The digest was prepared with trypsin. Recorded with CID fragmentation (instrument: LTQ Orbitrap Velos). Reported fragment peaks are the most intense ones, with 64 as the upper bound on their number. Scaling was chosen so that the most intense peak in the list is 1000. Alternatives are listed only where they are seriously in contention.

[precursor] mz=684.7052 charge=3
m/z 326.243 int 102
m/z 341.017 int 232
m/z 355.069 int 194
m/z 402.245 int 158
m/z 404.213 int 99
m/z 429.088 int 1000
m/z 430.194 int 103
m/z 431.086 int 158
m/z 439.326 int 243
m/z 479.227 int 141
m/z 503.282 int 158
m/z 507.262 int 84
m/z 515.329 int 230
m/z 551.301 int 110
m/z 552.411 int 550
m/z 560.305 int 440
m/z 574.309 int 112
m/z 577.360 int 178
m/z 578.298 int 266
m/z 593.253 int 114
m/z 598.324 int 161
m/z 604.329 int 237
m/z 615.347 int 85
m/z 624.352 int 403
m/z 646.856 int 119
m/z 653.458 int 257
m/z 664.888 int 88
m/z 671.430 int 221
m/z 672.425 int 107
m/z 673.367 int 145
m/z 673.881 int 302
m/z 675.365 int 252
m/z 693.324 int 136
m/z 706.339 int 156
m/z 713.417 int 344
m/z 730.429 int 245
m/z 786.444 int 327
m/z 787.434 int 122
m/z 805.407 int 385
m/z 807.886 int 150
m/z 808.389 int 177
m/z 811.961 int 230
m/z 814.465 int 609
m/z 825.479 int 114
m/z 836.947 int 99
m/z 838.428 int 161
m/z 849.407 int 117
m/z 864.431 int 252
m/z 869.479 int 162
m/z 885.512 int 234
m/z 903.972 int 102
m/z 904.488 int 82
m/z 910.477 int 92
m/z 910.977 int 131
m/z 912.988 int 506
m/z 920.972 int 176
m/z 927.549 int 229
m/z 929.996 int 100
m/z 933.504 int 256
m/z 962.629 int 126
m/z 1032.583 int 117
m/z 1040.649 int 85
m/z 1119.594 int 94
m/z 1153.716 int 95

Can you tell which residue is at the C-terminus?
K (lysine).

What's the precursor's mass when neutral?
2051.094 Da, from (m/z − 1.00728) × 3.

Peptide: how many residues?
It contains 19 residues.

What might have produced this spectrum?
1. AGVSN(deam)YIVKPFTVATLQDK	secure

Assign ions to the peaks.
y16^2+	912.988
y10^2+	560.305
y11^2+	624.352
b8	805.407
y12^2+	673.881
b9	933.504
y6	675.365
y13^2+	730.429
y5	604.329
y14^2+	811.961
y15^2+	869.479
y4	503.282
b7	706.339
b6	593.253
y10-H2O^2+	551.301
b5	430.194
y10	1119.594
y12-H2O^2+	664.888
y11-H2O^2+	615.347

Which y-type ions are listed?
y4, y5, y6, y10, y11, y12, y13, y14, y15 and y16.

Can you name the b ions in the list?
b5, b6, b7, b8 and b9.